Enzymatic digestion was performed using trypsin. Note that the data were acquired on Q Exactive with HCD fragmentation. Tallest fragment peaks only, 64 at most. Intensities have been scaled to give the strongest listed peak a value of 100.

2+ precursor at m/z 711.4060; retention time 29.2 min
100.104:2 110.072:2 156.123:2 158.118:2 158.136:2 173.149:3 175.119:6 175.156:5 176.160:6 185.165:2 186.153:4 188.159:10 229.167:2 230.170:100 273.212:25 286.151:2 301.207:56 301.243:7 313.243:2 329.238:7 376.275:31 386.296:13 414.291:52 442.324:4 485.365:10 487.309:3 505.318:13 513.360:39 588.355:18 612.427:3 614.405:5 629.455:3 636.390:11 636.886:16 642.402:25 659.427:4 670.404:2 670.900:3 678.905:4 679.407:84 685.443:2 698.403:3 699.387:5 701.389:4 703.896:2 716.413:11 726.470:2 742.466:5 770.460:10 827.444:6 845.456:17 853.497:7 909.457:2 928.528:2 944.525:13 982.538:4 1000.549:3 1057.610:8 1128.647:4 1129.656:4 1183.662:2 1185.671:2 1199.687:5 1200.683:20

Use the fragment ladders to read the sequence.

The precursor at m/z 711.4060, charge 2+, has a neutral mass of 1420.797 Da.

Reading the y ions from the C-terminus, with water plus a proton (19.018) as the start:
y1 376.275: +357.257 = K(+229.16)
y2 505.318: +129.043 = E
y ion 909.457: +404.139 = a gap of unknown composition
Subtract the last y ion from the whole peptide (MH+): 512.35 = a gap of unknown composition

In the b series, reading runs from the N-terminus and begins at a proton (1.007):
b1 301.207: +300.200 = A with the terminal +229.16
b2 414.291: +113.084 = L/I
b3 513.360: +99.069 = V
b4 642.402: +129.042 = E
b5 770.460: +128.058 = Q
Delta mass, final b ion to full peptide (MH+ minus water): 633.33 = a gap of unknown composition

Joining the ladders at b 770.460 and y 505.318: 147.03 = M(+15.99)

Result: (tmt)-ALVEQM(ox)EK(tmt), 1420.800 Da (calculated). The masses do not tell L from I, so that choice is not read from the ladders.

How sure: high
Identified fragments: 230.170 [whole tag]; 273.212 [a1]; 301.207 [b1]; 376.275 [y1]; 386.296 [a2]; 414.291 [b2]; 485.365 [a3]; 487.309 [y2-H2O]; 505.318 [y2]; 513.360 [b3]; 588.355 [y3-CH4SO]; 614.405 [a4]; 642.402 [b4]; 679.407 [precursor-CH4SO++]; 716.413 [y4-CH4SO]; 742.466 [a5]; 770.460 [b5]; 845.456 [y5-CH4SO]; 853.497 [b6-CH4SO]; 909.457 [y5]; 944.525 [y6-CH4SO]; 982.538 [b7-CH4SO]; 1057.610 [y7-CH4SO]